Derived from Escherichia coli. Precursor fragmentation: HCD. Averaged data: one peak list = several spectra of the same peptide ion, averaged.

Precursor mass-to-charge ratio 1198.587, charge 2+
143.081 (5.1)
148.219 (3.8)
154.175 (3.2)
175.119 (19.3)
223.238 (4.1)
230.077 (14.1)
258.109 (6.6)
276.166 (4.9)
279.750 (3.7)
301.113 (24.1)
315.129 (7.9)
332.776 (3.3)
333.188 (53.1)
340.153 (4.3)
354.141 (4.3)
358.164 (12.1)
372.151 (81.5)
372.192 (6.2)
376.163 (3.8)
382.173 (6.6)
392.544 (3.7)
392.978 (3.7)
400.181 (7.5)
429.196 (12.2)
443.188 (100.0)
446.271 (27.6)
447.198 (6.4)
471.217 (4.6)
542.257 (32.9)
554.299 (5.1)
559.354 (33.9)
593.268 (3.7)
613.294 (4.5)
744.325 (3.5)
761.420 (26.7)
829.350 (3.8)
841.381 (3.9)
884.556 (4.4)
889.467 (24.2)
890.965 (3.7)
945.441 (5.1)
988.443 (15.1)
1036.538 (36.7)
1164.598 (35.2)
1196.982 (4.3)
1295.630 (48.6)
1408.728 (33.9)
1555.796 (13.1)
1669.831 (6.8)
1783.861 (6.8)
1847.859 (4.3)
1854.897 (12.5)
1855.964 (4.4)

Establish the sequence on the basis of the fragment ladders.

With a charge of 2+, the precursor at m/z 1198.587 amounts to 2395.159 Da as a neutral molecule.

For the y series, read from the C-terminus and start from water plus a proton (19.018):
y1 175.119: +156.101 = R
y2 276.166: +101.047 = T
y3 333.188: +57.022 = G
y4 446.271: +113.083 = L/I
y5 559.354: +113.083 = L/I
y7 761.420: +202.066 = a gap consistent with A + M, or C + V, or D + S
y8 889.467: +128.047 = Q
y9 1036.538: +147.071 = F
y10 1164.598: +128.060 = Q
y11 1295.630: +131.032 = M
y12 1408.728: +113.098 = L/I
y13 1555.796: +147.068 = F
y14 1669.831: +114.035 = N
y15 1783.861: +114.030 = N
y16 1854.897: +71.036 = A
Delta mass, final y ion to intact peptide (MH+): 541.27 = an unassigned stretch

The b-ion series, read from the N-terminus, with a start of 1.007 (one proton):
b? 143.081: +142.074 = a mass that would fit A + A
b? 258.109: +115.028 = D
b? 315.129: +57.020 = G
b? 372.151: +57.022 = G
b? 443.188: +71.037 = A
b? 542.257: +99.069 = V
b? 613.294: +71.037 = A
b? 841.381: +228.087 = a gap consistent with M + P, or N + N
b? 988.443: +147.062 = F

These steps get as far as <142.074>DGGAVANNFLMQFQ<202.066>LLGTR, leaving the gaps open. I and L are not distinguished.

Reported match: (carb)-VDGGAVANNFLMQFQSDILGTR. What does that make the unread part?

The gap of 142.074 is (carb)-V, calculated 142.074.
The gap of 202.066 is SD, calculated 202.059.
Total: 2395.159 Da calculated, 2395.159 Da from the precursor.

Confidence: almost certain, 99%
Labelled peaks: 175.119 y1+, 276.166 y2+, 333.188 y3+, 446.271 y4+, 559.354 y5+, 761.420 y7+, 889.467 y8+, 1036.538 y9+, 1164.598 y10+, 1295.630 y11+, 1408.728 y12+, 1555.796 y13+, 1669.831 y14+, 1783.861 y15+, 1854.897 y16+, 143.081 b1+, 258.109 b2+, 315.129 b3+, 372.151 b4+, 443.188 b5+, 542.257 b6+, 613.294 b7+, 841.381 b9+, 988.443 b10+, 354.141 b4-H2O+, 230.077 DGG internal, 301.113 DGGA internal, 376.163 NNF internal, 447.198 ANNF internal